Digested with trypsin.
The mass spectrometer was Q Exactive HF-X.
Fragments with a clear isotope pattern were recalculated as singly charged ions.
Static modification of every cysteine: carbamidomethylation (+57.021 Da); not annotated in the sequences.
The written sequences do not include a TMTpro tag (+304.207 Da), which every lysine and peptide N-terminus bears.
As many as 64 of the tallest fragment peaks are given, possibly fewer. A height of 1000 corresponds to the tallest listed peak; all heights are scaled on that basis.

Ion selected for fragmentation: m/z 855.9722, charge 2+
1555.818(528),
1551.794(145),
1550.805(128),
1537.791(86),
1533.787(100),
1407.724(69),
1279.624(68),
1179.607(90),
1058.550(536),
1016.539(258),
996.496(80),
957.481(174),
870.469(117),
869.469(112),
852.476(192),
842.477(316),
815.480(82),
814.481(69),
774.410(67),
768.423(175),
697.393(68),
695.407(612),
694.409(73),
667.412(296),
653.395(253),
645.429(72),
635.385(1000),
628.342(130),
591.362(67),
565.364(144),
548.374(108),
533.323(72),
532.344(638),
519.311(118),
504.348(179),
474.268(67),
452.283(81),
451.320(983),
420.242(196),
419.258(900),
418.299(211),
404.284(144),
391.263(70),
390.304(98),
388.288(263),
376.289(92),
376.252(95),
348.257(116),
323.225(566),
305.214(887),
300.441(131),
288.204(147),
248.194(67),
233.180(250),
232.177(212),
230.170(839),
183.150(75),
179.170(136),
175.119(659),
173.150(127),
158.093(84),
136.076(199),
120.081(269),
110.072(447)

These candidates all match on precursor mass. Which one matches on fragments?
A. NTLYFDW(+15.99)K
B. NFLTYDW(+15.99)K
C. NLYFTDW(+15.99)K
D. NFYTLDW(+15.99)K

Answer: C
Ion types: b and y; matched: 5 for A, 5 for B, 11 for C and 5 for D.

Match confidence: 90%
Peaks accounted for:
120.08	Imm-F
136.08	Imm-Y
305.21	cleaved tag
391.26	a(1)
419.26	b(1)
451.32	y(1)
504.35	a(2)
532.34	b(2)
635.39	y(2)-H2O
653.40	y(2)
667.41	a(3)
695.41	b(3)
768.42	y(3)
814.48	a(4)
842.48	b(4)
869.47	y(4)
870.47	y(4) 13C
1016.54	y(5)
1058.55	b(6)
1179.61	y(6)